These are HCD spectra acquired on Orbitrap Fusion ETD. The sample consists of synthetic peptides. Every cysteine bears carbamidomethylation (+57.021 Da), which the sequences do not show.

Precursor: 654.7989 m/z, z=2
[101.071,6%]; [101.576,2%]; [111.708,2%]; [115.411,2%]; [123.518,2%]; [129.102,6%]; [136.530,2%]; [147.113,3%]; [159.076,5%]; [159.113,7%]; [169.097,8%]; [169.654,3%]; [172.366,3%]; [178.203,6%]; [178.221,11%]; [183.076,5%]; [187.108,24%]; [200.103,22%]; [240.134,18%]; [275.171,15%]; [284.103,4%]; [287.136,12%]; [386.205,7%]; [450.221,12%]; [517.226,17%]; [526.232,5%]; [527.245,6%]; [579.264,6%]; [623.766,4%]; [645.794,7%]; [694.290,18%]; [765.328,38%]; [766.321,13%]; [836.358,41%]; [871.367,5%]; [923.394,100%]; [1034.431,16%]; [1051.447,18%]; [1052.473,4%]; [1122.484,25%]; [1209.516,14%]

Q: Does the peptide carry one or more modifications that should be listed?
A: Nope.

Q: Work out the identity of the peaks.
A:
101.071 immonium Q
129.102 y1-H2O
147.113 y1
159.076 internal SA
159.113 a2
169.097 b2-H2O
187.108 b2
200.103 internal AQ
240.134 b3-H2O
287.136 internal SAQ
386.205 b4
450.221 y4
517.226 y10-H2O^2+
526.232 y10^2+
527.245 b6-NH3
579.264 y5
645.794 precursor-H2O^2+
694.290 y6
765.328 y7
766.321 y7 isotope
836.358 y8
923.394 y9
1034.431 y10-NH3
1051.447 y10
1122.484 y11
1209.516 y12

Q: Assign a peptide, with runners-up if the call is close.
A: VSAQSAADESSEK (near certain)